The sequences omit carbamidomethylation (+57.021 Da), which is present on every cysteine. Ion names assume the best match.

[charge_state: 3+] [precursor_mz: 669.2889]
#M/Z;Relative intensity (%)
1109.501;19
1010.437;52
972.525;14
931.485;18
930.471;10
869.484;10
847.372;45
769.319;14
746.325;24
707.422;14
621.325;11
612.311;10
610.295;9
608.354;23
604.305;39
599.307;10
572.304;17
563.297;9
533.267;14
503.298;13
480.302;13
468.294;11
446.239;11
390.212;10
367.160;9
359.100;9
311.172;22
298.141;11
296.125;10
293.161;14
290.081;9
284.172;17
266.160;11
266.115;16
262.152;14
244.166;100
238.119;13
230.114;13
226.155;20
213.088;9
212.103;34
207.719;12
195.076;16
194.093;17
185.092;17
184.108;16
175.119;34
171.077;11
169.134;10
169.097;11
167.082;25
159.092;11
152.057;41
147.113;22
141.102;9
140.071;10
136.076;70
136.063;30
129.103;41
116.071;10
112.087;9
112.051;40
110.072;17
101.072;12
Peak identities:
129.103 y1-18
608.354 y6
147.113 y1
110.072 imm H
284.172 y2
707.422 y7
769.319 b7-98
266.160 y2-18
359.100 b3-98
290.081 b2
Proposed sequence: CES(+79.97)PEALPS(+79.97)PAVGAPVHK
Confidence in the match: 0.90
Not ruled out: -
Mods: phosphorylation on S3 and phosphorylation on S9; Elemental formula: C80H130N22O32P2S; Calculated mass: 2004.8417 Da; Explained intensity: 14%; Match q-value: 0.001; Protein match: Uncharacterized protein (NCU08599, V5IRJ0); Measured neutral mass: 2004.845 Da; Stretches of unproven order: C1-E2, S3-A11, G13-V16

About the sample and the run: Species sampled: Neurospora crassa. The digest was prepared with trypsin. Instrument used: Q Exactive.